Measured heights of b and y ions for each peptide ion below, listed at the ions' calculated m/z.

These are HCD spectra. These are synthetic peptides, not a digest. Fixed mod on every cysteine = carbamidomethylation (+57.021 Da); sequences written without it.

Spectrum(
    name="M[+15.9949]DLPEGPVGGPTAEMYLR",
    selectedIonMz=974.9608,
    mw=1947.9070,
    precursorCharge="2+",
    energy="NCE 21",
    peak_list={1573.768: (33, "y15"), 1347.673: (17, "y13"), 1290.651: (17, "y12"), 1094.530: (25, "y10"), 855.392: (17, "b8"), 843.930: (17, "y16(2+)"), 787.388: (100, "y15(2+)"), 376.154: (42, "b3"), 263.070: (17, "b2")}
)

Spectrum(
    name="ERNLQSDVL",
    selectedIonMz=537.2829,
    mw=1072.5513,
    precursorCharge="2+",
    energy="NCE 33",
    peak_list={942.464: (13, "b8"), 843.396: (100, "b7"), 728.369: (4, "b6"), 641.337: (16, "b5"), 513.278: (9, "b4"), 422.201: (2, "b7(2+)"), 400.194: (3, "b3"), 321.172: (4, "b5(2+)"), 286.151: (2, "b2"), 231.170: (6, "y2"), 132.102: (13, "y1")}
)

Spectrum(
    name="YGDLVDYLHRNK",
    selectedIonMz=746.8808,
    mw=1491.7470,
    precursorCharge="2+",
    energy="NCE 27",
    peak_list={1232.606: (10, "b10"), 1157.643: (3, "y9"), 1076.505: (8, "b9"), 1044.558: (53, "y8"), 945.490: (100, "y7"), 939.446: (4, "b8"), 830.463: (64, "y6"), 826.362: (8, "b7"), 673.828: (22, "b11(2+)"), 667.400: (30, "y5"), 665.349: (27, "y11(2+)"), 663.298: (25, "b6"), 636.838: (29, "y10(2+)"), 616.807: (4, "b10(2+)"), 579.325: (62, "y9(2+)"), 554.316: (51, "y4"), 548.271: (19, "b5"), 522.783: (12, "y8(2+)"), 473.249: (8, "y7(2+)"), 449.203: (33, "b4"), 417.257: (32, "y3"), 415.735: (2, "y6(2+)"), 336.119: (81, "b3"), 261.156: (13, "y2"), 221.092: (4, "b2"), 147.113: (4, "y1")}
)

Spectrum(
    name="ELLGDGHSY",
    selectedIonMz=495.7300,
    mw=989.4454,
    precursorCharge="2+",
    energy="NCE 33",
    peak_list={748.326: (53, "y7"), 635.242: (100, "y6"), 578.221: (20, "y5"), 463.194: (22, "y4"), 406.172: (18, "y3"), 374.667: (8, "y7(2+)"), 269.113: (4, "y2"), 243.134: (34, "b2"), 182.081: (5, "y1")}
)

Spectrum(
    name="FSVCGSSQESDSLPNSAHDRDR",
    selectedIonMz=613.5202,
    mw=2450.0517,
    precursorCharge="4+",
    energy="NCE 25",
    peak_list={1271.484: (4, "b12"), 982.393: (4, "b9"), 863.891: (4, "y15(2+)"), 853.351: (7, "b8"), 799.861: (46, "y14(2+)"), 739.658: (4, "y20(3+)"), 735.340: (75, "y13(2+)"), 706.635: (9, "y19(3+)"), 691.824: (40, "y12(2+)"), 653.291: (2, "y18(3+)"), 638.260: (4, "b6"), 634.311: (47, "y11(2+)"), 605.273: (5, "y16(3+)"), 590.794: (14, "y10(2+)"), 576.263: (4, "y15(3+)"), 534.253: (100, "y9(2+)"), 494.207: (11, "b4"), 490.562: (4, "y13(3+)"), 485.726: (2, "y8(2+)"), 446.247: (2, "y3"), 356.504: (7, "y9(3+)"), 334.176: (4, "b3"), 235.108: (7, "b2"), 175.119: (7, "y1")}
)

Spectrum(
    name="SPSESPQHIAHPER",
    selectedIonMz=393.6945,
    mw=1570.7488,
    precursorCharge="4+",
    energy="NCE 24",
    peak_list={1034.490: (2, "b10"), 859.453: (7, "y7"), 722.394: (13, "y6"), 713.310: (2, "b7"), 699.326: (3, "b13(2+)"), 694.339: (13, "y12(2+)"), 650.823: (10, "y11(2+)"), 609.310: (32, "y5"), 586.302: (100, "y10(2+)"), 542.786: (64, "y9(2+)"), 538.273: (16, "y4"), 517.749: (2, "b10(2+)"), 495.580: (37, "y13(3+)"), 494.260: (7, "y8(2+)"), 488.199: (7, "b5"), 482.230: (1, "b9(2+)"), 466.553: (10, "b13(3+)"), 463.229: (56, "y12(3+)"), 434.218: (4, "y11(3+)"), 430.230: (58, "y7(2+)"), 425.688: (1, "b8(2+)"), 401.214: (65, "y3"), 401.167: (11, "b4"), 391.204: (51, "y10(3+)"), 362.193: (35, "y9(3+)"), 361.701: (17, "y6(2+)"), 329.842: (1, "y8(3+)"), 305.159: (7, "y5(2+)"), 304.162: (10, "y2"), 287.156: (9, "y7(3+)"), 272.124: (3, "b3"), 269.640: (9, "y4(2+)"), 201.111: (71, "y3(2+)"), 185.092: (39, "b2"), 175.119: (11, "y1")}
)